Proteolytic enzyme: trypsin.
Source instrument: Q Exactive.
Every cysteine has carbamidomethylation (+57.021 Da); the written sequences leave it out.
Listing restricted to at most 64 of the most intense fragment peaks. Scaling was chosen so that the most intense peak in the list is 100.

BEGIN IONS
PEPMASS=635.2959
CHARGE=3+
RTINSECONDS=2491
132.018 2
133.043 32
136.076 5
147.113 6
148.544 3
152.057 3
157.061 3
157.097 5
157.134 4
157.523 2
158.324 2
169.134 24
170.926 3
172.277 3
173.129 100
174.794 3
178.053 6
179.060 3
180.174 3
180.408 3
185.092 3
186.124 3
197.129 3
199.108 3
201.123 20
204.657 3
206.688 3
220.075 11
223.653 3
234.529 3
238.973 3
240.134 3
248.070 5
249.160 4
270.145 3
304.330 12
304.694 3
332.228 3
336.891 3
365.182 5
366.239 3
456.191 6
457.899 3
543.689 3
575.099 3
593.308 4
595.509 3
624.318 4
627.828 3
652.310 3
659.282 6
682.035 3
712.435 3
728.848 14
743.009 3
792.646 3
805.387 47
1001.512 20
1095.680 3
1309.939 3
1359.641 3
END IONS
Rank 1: SICSPPTCPVPDCTGKK
Chance of being right: 99%
Formula: C78H130N22O27S3; Error: +1.1 ppm; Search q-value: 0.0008; Residues the ladder does not order: S1-I2, C3-S4, P6-C8, P9-V10, P11-D12, C13-T14, G15-K16
Fragment matches:
173.129 a2
805.387 y7
133.043 imm. C(cam)
169.134 int. PV-CO
201.123 b2
1001.512 y9
728.848 y13²⁺
220.075 int. CS-CO
147.113 y1
456.191 int. PPTC
659.282 int. PDCTGK
157.097 int. SP-CO
248.070 int. CS
593.308 y5
199.108 int. PT
1359.641 y12
197.129 int. PV
332.228 y3
186.124 int. GK
185.092 int. SP
652.310 int. PPTCPV